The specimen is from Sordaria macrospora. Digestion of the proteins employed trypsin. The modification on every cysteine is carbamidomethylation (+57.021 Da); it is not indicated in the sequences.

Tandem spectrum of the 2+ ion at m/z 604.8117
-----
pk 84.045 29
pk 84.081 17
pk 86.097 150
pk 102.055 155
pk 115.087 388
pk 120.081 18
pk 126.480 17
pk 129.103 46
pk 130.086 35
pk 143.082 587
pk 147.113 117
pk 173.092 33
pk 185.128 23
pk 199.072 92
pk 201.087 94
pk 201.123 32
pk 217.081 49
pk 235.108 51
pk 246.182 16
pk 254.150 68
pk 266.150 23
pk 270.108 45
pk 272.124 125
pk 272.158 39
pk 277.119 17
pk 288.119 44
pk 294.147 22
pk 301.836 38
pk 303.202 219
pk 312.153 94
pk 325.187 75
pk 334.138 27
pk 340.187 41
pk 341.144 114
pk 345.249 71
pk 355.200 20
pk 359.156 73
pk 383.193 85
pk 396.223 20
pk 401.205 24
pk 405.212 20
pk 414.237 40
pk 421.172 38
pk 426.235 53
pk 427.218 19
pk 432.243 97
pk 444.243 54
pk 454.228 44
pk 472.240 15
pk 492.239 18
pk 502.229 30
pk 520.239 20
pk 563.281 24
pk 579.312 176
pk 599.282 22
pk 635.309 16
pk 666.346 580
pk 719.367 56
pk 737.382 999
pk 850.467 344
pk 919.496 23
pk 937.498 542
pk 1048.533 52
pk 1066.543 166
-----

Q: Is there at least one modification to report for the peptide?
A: No.

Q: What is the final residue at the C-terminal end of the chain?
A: It is lysine (K).

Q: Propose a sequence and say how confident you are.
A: AAESLASFEGVK, 0.99

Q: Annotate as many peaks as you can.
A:
| m/z | ion |
|---|---|
| 147.113 | y1 +K |
| 246.182 | y2 +V |
| 303.202 | y3 +G |
| 432.243 | y4 +E |
| 579.312 | y5 +F |
| 666.346 | y6 +S |
| 737.382 | y7 +A |
| 850.467 | y8 +L |
| 937.498 | y9 +S |
| 1066.543 | y10 +E |
| 143.082 | b2 +AA |
| 272.124 | b3 +E |
| 359.156 | b4 +S |
| 472.240 | b5 +L |
| 129.103 | y1-H2O |
| 130.086 | y1-NH3 |
| 414.237 | y4-H2O |
| 719.367 | y7-H2O |
| 919.496 | y9-H2O |
| 1048.533 | y10-H2O |
| 341.144 | b4-H2O |
| 454.228 | b5-H2O |
| 115.087 | a2 |
| 444.243 | a5 |
| 173.092 | int. AE-CO |
| 185.128 | int. LA |
| 199.072 | int. ES-H2O |
| 201.087 | int. AE |
| 201.123 | int. SL |
| 217.081 | int. ES |
| 235.108 | int. SF |
| 254.150 | int. SLA-H2O |
| 270.108 | int. AES-H2O |
| 272.158 | int. SLA |
| 277.119 | int. FE |
| 288.119 | int. AES |
| 334.138 | int. FEG |
| 401.205 | int. AESL |
| 421.172 | int. SFEG |
| 84.045 | immonium E-H2O |
| 84.081 | immonium K-NH3 |
| 86.097 | immonium L/I |
| 102.055 | immonium E |
| 120.081 | immonium F |

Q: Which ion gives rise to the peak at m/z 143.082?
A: The ion at m/z 143.082 is b2, corresponding to the first 2 residues (AA), charge 1+.

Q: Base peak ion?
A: Assignment for m/z 737.382: y7, i.e. the last 7 residues (ASFEGVK), charge 1+.